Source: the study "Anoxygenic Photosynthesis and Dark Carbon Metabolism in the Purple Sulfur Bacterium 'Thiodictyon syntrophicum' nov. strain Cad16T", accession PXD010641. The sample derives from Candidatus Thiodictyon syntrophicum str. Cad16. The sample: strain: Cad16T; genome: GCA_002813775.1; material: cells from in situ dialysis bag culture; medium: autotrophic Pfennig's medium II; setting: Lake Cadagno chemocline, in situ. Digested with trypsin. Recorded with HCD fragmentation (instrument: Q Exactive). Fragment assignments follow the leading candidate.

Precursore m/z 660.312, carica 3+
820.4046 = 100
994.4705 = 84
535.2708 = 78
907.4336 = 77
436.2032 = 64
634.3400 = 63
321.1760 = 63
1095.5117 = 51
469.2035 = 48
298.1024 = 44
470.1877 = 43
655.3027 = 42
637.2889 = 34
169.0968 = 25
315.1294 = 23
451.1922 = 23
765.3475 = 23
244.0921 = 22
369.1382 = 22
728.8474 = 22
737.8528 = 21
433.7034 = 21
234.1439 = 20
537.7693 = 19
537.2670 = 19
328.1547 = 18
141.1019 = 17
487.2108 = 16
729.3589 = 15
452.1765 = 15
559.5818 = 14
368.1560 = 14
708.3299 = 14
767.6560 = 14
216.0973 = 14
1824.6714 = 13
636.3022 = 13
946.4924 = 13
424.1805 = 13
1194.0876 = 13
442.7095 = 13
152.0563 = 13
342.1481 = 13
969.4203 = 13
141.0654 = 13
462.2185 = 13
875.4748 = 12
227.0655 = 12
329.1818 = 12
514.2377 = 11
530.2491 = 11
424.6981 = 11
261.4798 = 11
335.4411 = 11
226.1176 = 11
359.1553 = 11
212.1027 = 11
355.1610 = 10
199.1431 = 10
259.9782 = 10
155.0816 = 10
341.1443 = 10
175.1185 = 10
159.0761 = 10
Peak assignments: 141.0654 GT-H2O internal, 141.1019 PA-CO internal, 159.0761 GT internal, 169.0968 PA internal, 199.1431 VV internal, 216.0973 a2, 227.0655 b2-NH3, 234.1439 y2, 244.0921 b2, 298.1024 b3-NH3, 315.1294 b3, 321.1760 y3, 359.1553 DAAT internal, 368.1560 b4-H2O, 369.1382 b4-NH3, 436.2032 y4, 469.2035 b5-H2O, 470.1877 b5-NH3, 487.2108 b5, 535.2708 y5, 634.3400 y6, 637.2889 b7-H2O, 655.3027 b7, 708.3299 b8-H2O, 737.8528 y16-H2O²⁺, 765.3475 b9-H2O, 820.4046 y8, 907.4336 y9, 994.4705 y10, 1095.5117 y11
Proposed peptide: QDAATPAAGTTSSGEVVDSSK, very high
Modified residues: none
Share of listed intensity explained: 70%
Protein: Lipoprotein SmpA/OmlA domain-containing protein (THSYN_02920, A0A2K8U360)
Protein positions: 30-50
Neutral mass: 1977.914 Da
Residues whose order the peaks leave open: Q1-D2, A4-T5, P6-A7, A8-T10, G14-E15, S20-K21